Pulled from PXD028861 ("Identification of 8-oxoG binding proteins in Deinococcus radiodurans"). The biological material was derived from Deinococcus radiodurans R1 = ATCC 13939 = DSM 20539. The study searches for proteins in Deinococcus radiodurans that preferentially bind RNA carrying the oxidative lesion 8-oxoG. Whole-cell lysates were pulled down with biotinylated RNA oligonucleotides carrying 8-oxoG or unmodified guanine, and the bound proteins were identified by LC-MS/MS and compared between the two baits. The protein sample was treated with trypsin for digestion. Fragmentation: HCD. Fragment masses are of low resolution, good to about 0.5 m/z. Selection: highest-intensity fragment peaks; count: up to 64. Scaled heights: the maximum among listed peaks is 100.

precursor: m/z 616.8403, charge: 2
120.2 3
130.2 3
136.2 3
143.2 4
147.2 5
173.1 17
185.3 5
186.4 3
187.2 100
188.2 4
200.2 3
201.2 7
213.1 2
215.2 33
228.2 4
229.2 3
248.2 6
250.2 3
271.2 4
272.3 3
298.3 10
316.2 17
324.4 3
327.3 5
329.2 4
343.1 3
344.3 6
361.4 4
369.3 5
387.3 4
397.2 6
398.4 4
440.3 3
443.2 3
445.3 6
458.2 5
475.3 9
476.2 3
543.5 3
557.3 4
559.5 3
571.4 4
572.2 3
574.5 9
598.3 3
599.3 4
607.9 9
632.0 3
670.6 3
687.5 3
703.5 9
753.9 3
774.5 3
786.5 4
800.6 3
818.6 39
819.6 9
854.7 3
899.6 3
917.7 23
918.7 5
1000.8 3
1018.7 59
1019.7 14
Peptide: TLTVDEVNLTK (99%)
Chemical formula: C53H93N13O20 | Precursor error: +0.1 ppm | Cleavages seen: 9 of 10 | Source protein: Dihydrolipoamide acetyltransferase component of pyruvate dehydrogenase complex (DR_0032, Q9RYB8) | Protein positions: 319-329 | Organism: Deinococcus radiodurans | Residues whose order the peaks leave open: T1-L2
Ion assignments: y1-NH3 130.2, y1 147.2, a2 187.2, b2 215.2, y2 248.2, b3-H2O 298.3, b3 316.2, y3-NH3 344.3, y3 361.4, a4 387.3, b4-H2O 397.2, y4 475.3, y4 M+1 476.2, y5 574.5, prec-H2O++ 607.9, y6 703.5, y7-H2O 800.6, y7 818.6, y7 M+1 819.6, y8-H2O 899.6, y8 917.7, y8 M+1 918.7, y9 1018.7, y9 M+1 1019.7